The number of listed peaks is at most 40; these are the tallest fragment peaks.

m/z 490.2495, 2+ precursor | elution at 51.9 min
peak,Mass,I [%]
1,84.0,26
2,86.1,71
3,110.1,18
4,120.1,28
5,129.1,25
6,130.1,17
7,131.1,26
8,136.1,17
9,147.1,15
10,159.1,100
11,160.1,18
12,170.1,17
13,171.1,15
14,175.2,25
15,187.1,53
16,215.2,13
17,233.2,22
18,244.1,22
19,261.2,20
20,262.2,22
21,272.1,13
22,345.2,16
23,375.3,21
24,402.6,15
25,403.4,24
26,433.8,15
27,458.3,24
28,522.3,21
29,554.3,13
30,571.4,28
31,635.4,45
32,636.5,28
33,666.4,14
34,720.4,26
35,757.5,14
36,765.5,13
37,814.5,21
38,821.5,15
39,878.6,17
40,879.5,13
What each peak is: 147.1 = y1; 262.2 = y2; 375.3 = y3; 522.3 = y4; 635.4 = y5; 821.5 = y6; 878.6 = y7; 345.2 = b3; 458.3 = b4; 129.1 = y1-H2O; 244.1 = y2-H2O; 131.1 = a2; 86.1 = imm. L/I
Proposed peptide: TGWLM[+15.9949]IDK - 0.99
Modified residues: oxidation on M5
Monoisotopic mass: 978.4845 Da
Precursor mass error: -0.0 ppm
Share of listed intensity explained: 35%
Protein match: Myosin H (TGME49_243250, A0A125YQD4)
Organism: Toxoplasma gondii
Measured neutral mass: 978.484 Da

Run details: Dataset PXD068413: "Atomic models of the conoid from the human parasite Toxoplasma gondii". Sampled organism(s): Toxoplasma gondii. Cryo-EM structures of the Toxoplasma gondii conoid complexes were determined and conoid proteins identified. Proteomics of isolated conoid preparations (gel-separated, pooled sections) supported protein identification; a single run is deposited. Enzyme used for proteolysis: trypsin. Data were collected on Orbitrap Eclipse. Fragment m/z values are accurate only to about 0.5.